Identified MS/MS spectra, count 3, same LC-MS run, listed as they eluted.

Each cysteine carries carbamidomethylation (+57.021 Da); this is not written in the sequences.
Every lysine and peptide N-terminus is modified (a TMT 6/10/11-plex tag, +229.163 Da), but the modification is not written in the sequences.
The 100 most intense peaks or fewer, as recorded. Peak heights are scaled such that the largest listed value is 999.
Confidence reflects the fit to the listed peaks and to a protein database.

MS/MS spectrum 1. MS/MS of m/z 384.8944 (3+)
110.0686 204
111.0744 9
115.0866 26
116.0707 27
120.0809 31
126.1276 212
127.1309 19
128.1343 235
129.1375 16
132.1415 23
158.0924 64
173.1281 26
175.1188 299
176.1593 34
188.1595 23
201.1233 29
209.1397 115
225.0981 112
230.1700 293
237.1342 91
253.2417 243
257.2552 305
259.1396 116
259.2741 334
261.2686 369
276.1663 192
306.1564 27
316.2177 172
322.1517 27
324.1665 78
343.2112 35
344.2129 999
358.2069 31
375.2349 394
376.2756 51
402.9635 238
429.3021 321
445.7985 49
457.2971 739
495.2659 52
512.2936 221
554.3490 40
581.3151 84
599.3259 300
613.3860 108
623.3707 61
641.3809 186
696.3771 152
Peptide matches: {"NLPSHVTR": "firm"}
Modified residues: only the fixed ones
Bond coverage: 7 of 7
Peak labels: 344.21 b1, 457.30 b2, 375.23 y3, 429.30 a2, 599.33 y5, 175.12 y1, 230.17 whole tag, 128.13 tag reporter, 512.29 y4, 126.13 tag reporter, 276.17 y2, 641.38 b4, 316.22 a1, 696.38 y6, 259.14 y2-NH3, 209.14 int. HV-CO, 225.10 int. SH, 613.39 a4, 237.13 int. HV, 581.32 y5-H2O, 324.17 int. SHV, 158.09 y1-NH3, 623.37 b4-H2O, 495.27 y4-NH3, 554.35 b3, 358.21 y3-NH3, 201.12 int. VT, 306.16 int. SHV-H2O, 322.15 int. PSH, 173.13 int. VT-CO, 127.13 tag reporter, 129.14 tag reporter

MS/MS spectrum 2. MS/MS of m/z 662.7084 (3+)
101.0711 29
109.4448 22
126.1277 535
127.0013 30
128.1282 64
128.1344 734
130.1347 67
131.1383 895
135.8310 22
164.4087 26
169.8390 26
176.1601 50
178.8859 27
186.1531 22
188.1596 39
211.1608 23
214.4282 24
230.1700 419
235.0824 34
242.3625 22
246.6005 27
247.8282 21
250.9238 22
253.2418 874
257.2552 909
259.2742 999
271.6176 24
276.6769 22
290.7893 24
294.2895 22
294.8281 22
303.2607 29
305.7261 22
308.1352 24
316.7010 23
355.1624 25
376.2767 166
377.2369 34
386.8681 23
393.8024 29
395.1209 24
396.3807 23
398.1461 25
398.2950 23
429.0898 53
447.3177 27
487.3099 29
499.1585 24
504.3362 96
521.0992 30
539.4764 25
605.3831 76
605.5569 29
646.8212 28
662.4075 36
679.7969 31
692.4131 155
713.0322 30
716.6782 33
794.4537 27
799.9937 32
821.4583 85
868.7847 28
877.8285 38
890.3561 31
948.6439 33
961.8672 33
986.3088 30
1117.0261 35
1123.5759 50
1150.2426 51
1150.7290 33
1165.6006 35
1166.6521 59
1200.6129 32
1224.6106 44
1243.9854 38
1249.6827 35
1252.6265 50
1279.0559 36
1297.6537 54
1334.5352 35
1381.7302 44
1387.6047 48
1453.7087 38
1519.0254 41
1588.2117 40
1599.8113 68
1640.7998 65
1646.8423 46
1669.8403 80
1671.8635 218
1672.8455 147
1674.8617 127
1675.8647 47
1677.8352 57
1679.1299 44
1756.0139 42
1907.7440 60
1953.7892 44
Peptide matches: {"FKESSQESTQK": "good"}
Modified residues: only the fixed ones
Bond coverage: 8 of 10
Peak labels: 131.14 tag reporter, 128.13 tag reporter, 126.13 tag reporter, 230.17 whole tag, 376.28 y1, 692.41 y4, 504.34 y2, 821.46 y5, 605.38 y3, 130.13 tag reporter, 128.13 tag reporter, 1252.63 y9, 1123.58 y8, 1381.73 b8, 377.24 b1, 487.31 y2-NH3, 101.07 imm Q

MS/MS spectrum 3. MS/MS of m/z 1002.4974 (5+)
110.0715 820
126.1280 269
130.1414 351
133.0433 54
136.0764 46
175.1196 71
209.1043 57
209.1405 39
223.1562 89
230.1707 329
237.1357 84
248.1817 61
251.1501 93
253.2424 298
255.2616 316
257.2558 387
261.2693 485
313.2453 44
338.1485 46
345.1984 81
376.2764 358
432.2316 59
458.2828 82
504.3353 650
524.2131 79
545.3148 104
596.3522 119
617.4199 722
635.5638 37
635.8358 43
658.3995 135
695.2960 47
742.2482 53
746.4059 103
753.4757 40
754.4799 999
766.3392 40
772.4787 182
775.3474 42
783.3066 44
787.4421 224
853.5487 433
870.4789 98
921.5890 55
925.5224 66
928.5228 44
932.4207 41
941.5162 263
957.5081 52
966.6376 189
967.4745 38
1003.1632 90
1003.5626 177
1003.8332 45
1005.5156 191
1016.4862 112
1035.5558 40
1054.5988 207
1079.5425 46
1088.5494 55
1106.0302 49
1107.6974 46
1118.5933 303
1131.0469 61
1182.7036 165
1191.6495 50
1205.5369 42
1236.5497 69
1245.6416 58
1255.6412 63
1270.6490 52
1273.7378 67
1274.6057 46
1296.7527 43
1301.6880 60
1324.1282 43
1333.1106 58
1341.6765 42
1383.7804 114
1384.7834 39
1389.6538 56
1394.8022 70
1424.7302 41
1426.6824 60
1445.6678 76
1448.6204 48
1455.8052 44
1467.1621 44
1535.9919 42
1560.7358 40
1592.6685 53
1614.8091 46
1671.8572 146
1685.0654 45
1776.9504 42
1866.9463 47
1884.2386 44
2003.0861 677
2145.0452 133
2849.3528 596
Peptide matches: {"DSILEM(+15.99)ALHVNDHDEMIIHADAEHLELGCASNSEIVHLQK": "firm"}
Modified residues: oxidation on M6
Bond coverage: 17 of 39
Peak labels: 754.48 y4, 110.07 imm H, 617.42 y3, 504.34 y2, 853.55 y5, 376.28 y1, 130.14 tag reporter, 230.17 whole tag, 1118.59 b8, 126.13 tag reporter, 941.52 b7-CH4SO, 787.44 b5, 1054.60 b8-CH4SO, 1005.52 b7, 966.64 y6, 1182.70 y8, 658.40 b4, 2145.05 b17-CH4SO, 1383.78 y10, 545.31 b3, 870.48 b6-CH4SO, 251.15 int. LH, 223.16 int. LH-CO, 237.14 int. HV, 345.20 b1, 432.23 b2, 209.10 int. HA, 133.04 imm C(cam), 957.51 y15++, 338.15 int. AEH, 1296.75 y9, 1384.78 y10 M+1, 209.14 int. HV-CO

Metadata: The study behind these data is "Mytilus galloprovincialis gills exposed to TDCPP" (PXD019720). The sample was sourced from Mytilus galloprovincialis. The sample: run type: fraction series; material: gills; mixed conditions: control, solvent control (acetone) and TDCPP 10 µg/L at 7 and 28 days; extract: high pH reversed-phase peptide fraction; fraction: fraction 5. The peptides come from proteins digested with trypsin. Instrument of acquisition: LTQ Orbitrap Elite.